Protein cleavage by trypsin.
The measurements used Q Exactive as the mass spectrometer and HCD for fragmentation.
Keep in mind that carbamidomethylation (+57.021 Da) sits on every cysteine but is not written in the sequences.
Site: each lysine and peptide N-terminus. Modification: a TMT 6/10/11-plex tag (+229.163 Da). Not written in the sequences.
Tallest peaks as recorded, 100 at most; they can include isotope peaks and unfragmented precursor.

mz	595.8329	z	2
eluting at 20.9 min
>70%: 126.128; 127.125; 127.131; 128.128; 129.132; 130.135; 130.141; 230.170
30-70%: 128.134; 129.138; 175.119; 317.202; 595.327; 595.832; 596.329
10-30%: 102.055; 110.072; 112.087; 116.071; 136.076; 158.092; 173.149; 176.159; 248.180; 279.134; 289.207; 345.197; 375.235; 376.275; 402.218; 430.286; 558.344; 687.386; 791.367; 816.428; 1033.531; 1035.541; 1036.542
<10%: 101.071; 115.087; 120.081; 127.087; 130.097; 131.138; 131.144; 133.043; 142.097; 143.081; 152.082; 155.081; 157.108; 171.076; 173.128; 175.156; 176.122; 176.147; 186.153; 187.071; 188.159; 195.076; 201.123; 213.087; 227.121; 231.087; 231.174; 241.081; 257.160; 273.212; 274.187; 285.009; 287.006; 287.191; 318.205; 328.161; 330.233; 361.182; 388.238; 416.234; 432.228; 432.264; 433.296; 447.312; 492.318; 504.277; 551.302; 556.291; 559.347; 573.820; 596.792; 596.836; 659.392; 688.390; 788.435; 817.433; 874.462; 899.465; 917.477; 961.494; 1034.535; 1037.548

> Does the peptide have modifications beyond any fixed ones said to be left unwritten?
None.

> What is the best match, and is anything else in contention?
SLQEETVR 99%

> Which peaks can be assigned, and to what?
y1 = 175.119; y2 = 274.187; y3 = 375.235; y4 = 504.277; y7 = 874.462; b1 = 317.202; b2 = 430.286; b3 = 558.344; b4 = 687.386; b5 = 816.428; b6 = 917.477; y1-H2O = 157.108; y1-NH3 = 158.092; y2-NH3 = 257.160; b6-H2O = 899.465; a1 = 289.207; a4 = 659.392; a5 = 788.435; precursor 2+ = 595.832; imm Q = 101.071; imm E = 102.055; imm R-NH3 = 112.087; cleaved tag = 230.170; tag reporter = 126.128; tag reporter = 127.125; tag reporter = 127.131; tag reporter = 128.128; tag reporter = 128.134; tag reporter = 129.132; tag reporter = 129.138; tag reporter = 130.135; tag reporter = 130.141; tag reporter = 131.138; tag reporter = 131.144; y1 isotope = 176.122; cleaved tag isotope = 231.174; b1 isotope = 318.205; b3 isotope = 559.347; precursor 2+ isotope = 596.329; precursor 2+ 2nd isotope = 596.836; b4 isotope = 688.390; b5 isotope = 817.433